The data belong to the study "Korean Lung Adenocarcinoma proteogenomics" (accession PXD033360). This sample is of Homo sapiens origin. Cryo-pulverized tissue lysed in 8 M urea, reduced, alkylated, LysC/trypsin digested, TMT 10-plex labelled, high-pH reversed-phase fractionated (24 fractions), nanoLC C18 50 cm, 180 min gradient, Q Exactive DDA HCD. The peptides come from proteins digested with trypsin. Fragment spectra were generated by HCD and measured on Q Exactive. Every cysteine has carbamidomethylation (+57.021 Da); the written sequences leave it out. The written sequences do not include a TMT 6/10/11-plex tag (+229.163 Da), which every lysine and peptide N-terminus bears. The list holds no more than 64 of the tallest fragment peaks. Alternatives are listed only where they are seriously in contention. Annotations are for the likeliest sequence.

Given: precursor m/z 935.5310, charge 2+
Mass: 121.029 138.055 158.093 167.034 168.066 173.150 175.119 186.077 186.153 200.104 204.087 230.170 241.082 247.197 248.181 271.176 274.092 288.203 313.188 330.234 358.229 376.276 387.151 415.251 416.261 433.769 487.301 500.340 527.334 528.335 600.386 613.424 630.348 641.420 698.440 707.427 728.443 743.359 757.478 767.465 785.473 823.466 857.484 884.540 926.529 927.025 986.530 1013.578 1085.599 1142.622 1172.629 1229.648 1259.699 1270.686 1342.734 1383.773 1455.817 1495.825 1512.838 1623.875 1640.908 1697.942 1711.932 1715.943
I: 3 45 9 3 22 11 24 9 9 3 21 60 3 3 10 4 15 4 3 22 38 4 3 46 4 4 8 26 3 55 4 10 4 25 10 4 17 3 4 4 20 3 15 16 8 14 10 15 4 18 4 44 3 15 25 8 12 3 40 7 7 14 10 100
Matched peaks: 175.119 = y1 +R | 288.203 = y2 +L | 416.261 = y3 +Q | 487.301 = y4 +A | 600.386 = y5 +L | 728.443 = y6 +Q | 857.484 = y7 +E | 986.530 = y8 +E | 1085.599 = y9 +V | 1172.629 = y10 +S | 1229.648 = y11 +G | 1342.734 = y12 +I | 1455.817 = y13 +L | 1512.838 = y14 +G | 358.229 = b1 +Q | 415.251 = b2 +G | 528.335 = b3 +L | 641.420 = b4 +I | 698.440 = b5 +G | 785.473 = b6 +S | 884.540 = b7 +V | 1013.578 = b8 +E | 1142.622 = b9 +E | 1270.686 = b10 +Q | 1383.773 = b11 +L | 158.093 = y1-NH3 | 271.176 = y2-NH3 | 1495.825 = y14-NH3 | 767.465 = b6-H2O | 330.234 = a1 | 500.340 = a3 | 613.424 = a4 | 757.478 = a6 | 926.529 = p-H2O^2+ | 927.025 = p-NH3^2+ | 200.104 = int. AQ | 313.188 = int. QLA | 387.151 = int. EEQ | 230.170 = tag ion
Proposed sequence: QGLIGSVEEQLAQLR, 0.99
Modifications: only the fixed ones
Theoretical neutral mass: 1869.0523 Da
Error: -2.6 ppm
Cleavages seen: 14 of 14
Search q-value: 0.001
Neutral mass: 1869.047 Da
Cleavage: one end was not made by the enzyme
Residues whose order the peaks leave open: none